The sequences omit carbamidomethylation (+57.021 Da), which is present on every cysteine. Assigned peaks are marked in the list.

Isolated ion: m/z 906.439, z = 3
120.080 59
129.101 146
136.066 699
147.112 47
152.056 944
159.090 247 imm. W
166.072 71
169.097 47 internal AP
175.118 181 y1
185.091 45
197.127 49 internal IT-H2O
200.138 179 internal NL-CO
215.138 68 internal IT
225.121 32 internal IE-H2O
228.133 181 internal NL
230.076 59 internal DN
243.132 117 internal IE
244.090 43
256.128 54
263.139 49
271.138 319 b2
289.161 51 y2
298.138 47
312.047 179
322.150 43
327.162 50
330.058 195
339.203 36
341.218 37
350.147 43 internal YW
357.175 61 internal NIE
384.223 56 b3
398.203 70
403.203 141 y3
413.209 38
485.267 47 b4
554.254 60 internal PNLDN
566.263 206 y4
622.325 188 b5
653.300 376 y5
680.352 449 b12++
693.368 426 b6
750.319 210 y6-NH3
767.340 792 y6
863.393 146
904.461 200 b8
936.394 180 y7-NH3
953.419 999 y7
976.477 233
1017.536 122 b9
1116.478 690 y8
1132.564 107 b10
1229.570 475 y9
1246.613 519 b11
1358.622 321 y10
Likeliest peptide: (+43.01)-NIITHAPNLDNIELYWNSYNNR
Probability correct: 0.75
Other candidates: something else (prob. 0.25)
Measured neutral mass: 2716.295 Da

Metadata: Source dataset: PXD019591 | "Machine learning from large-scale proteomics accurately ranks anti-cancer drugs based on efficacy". Source species: Homo sapiens. Sample details: material: cancer cell line. The digestion used trypsin. These spectra were measured on Q Exactive Plus.